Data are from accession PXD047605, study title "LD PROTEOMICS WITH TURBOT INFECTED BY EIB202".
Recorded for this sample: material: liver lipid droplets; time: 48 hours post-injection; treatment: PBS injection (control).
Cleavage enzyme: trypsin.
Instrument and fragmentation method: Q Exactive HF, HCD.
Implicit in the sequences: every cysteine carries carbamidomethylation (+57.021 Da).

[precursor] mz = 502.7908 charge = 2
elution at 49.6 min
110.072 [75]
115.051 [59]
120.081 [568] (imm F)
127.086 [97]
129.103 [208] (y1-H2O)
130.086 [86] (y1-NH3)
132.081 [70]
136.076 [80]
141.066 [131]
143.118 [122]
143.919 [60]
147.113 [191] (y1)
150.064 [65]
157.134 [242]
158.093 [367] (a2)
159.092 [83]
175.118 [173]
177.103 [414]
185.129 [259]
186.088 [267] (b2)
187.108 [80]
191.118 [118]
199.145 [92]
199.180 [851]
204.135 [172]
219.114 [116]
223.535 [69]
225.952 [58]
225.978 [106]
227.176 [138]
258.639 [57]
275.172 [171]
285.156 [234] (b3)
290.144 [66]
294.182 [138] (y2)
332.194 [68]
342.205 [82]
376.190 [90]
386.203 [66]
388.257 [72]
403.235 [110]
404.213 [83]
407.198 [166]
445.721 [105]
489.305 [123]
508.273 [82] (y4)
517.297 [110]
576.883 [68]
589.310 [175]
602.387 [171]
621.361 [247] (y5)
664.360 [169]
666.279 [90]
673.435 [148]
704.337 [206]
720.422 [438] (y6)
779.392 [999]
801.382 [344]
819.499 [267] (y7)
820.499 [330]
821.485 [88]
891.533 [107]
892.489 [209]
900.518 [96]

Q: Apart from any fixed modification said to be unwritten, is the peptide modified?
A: No, nothing to report.

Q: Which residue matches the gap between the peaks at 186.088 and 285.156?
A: For a gap of 99.068, the match is valine (V), with residue mass 99.068.

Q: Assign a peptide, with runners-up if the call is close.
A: NAVVLDVFK 99%
Probably mixed in: LIDFLEAGK [z=2] - y2 204.135, b2 227.176, y3 275.172, b3 342.205, y4 404.213, y5 517.297, y7 779.392